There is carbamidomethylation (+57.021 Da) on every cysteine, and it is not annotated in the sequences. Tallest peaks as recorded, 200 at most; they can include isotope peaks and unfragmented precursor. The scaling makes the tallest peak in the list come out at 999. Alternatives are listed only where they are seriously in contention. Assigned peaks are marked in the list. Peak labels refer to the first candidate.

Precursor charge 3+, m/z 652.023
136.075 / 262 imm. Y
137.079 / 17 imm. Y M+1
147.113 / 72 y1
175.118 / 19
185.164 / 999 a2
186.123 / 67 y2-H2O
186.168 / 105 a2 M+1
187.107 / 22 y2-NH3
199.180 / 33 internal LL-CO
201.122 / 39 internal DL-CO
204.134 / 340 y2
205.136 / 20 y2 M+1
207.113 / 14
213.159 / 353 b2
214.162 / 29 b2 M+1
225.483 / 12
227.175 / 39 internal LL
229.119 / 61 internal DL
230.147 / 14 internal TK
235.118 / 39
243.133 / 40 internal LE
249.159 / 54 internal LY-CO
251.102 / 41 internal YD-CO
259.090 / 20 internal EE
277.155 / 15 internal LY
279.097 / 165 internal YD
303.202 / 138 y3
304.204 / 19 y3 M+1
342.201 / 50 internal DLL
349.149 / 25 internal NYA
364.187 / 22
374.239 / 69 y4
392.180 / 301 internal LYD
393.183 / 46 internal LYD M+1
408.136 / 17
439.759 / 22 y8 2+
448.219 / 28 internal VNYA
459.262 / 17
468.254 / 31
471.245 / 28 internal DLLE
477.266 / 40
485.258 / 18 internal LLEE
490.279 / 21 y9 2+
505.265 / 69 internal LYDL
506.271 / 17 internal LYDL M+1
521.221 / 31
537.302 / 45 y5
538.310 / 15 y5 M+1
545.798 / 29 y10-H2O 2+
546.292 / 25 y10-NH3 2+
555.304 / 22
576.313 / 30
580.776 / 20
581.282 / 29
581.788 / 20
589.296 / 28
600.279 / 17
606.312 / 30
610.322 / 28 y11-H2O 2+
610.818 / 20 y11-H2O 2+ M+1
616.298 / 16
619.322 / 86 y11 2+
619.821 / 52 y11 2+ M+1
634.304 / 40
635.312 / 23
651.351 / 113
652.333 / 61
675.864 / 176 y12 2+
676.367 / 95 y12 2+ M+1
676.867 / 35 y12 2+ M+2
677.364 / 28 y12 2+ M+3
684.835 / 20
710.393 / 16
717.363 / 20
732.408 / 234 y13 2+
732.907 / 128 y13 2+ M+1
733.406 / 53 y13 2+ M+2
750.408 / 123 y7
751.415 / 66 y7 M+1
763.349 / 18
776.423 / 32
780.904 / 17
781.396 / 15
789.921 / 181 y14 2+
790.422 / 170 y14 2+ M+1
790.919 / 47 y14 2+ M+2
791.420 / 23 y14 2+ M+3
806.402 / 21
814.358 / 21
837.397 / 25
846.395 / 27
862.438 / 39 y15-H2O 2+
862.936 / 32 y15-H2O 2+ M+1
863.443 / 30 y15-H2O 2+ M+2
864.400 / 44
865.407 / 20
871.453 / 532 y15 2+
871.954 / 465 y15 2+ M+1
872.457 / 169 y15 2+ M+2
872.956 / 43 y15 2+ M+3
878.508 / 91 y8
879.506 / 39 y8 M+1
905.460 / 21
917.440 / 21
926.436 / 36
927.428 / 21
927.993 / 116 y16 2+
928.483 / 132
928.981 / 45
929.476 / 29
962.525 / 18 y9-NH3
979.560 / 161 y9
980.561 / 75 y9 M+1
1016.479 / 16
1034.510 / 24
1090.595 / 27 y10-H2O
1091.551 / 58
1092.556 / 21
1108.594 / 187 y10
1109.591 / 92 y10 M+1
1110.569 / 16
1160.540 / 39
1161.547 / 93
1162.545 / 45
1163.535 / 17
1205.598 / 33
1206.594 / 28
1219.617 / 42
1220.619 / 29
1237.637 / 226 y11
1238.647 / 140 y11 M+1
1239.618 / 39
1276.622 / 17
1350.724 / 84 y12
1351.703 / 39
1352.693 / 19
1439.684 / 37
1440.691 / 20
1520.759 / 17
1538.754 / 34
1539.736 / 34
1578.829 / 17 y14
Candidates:
#1 VLYDLLEETKVNYAVGK (0.99)
Modifications: none
Molecular formula: C90H144N20O28
Matched intensity: 80%
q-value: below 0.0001
Protein: Glycosyltransferase (BATR1942_14760, A0ABM5M178)
Location: 137-153
Observed mass: 1953.047 Da
Order not fixed by the main ion series: V11-N12

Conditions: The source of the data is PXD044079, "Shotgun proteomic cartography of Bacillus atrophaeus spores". Taxonomy: Bacillus atrophaeus ATCC 9372. Sample conditions: strain: ATCC 9372; material: spores; extract: SDS-PAGE single band, trypsin digest. Protease used: trypsin. The instrument used was Q Exactive HF.